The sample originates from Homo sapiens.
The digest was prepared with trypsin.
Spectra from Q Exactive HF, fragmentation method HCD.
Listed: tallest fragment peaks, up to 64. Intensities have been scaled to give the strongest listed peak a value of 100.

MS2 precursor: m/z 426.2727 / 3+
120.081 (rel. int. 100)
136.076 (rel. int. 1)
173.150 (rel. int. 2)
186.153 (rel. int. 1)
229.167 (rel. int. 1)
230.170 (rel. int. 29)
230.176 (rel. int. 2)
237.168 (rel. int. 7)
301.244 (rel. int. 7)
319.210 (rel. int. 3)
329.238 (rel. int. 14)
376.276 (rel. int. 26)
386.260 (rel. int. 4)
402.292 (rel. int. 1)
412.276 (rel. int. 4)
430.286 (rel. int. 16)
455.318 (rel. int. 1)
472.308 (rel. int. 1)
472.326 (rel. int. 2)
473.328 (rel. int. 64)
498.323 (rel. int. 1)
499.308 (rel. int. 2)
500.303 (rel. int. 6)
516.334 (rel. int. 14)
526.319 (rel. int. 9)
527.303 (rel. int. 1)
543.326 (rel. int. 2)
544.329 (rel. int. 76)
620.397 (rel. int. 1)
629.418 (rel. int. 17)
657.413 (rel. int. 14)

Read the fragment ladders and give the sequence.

The precursor at m/z 426.2727 with charge 3+ has a neutral mass of 1275.796 Da.

Beginning at water plus a proton (19.018), read the y ions from the C-terminus:
y1 376.276: +357.258 = K(+229.16)
y2 473.328: +97.052 = P
y3 620.397: +147.069 = F
MH+ - last y ion: 656.41 = a stretch that the mass alone does not identify

b series, N-terminal end first, starting from the mass of a proton (1.007):
b1 329.238: +328.231 = V with the terminal +229.16
b2 430.286: +101.048 = T
b3 544.329: +114.043 = N
b4 657.413: +113.084 = L/I
Taking water and the last b ion from MH+ leaves 601.38 = a stretch that the mass alone does not identify

(+229.16)-VTNIFPK(+229.16) matches; calculated mass 1275.796 Da. The ladders do not distinguish L from I.

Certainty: very high
Matched peaks:
imm(F)	120.081
b3	544.329
y2	473.328
intact tag	230.170
y1	376.276
a4	629.418
b2	430.286
a3	516.334
b4	657.413
b1	329.238
b3-H2O	526.319
y2++	237.168
a1	301.244
b2-H2O	412.276
y3	620.397
a2	402.292
b3-NH3	527.303
y2-H2O	455.318